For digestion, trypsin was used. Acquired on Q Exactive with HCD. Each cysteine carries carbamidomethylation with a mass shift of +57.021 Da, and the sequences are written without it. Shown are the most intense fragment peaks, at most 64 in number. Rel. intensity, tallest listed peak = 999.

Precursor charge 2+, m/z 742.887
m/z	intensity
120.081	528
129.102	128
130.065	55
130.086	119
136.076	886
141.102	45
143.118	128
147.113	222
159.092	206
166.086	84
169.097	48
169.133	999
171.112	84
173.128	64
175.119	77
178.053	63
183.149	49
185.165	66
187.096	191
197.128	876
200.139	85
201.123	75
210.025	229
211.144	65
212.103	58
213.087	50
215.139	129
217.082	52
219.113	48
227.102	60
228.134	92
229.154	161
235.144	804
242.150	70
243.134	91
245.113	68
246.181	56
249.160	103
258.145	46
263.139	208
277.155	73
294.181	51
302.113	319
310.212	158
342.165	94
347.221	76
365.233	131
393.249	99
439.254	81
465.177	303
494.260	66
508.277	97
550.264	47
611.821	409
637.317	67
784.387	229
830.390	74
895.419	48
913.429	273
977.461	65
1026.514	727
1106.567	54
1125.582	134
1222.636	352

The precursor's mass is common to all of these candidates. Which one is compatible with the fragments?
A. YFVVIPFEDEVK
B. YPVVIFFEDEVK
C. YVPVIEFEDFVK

(C)
Matched b and y fragment ions: 2 for A, 5 for B and 12 for C.

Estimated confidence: firm, 99%
Interpreted peaks: {"Imm-F": 120.081, "y1-H2O": 129.102, "y1-NH3": 130.086, "Imm-Y": 136.076, "y1": 147.113, "internal VP-CO": 169.133, "internal VP": 197.128, "internal IE-CO": 215.139, "y2-NH3": 229.154, "a2": 235.144, "internal IE": 243.134, "y2": 246.181, "b2": 263.139, "internal PVI": 310.212, "y3": 393.249, "internal PVIE": 439.254, "y4": 508.277, "y10++": 611.821, "y5": 637.317, "y6": 784.387, "y7-H2O": 895.419, "y7": 913.429, "y8": 1026.514, "y9": 1125.582, "y10": 1222.636}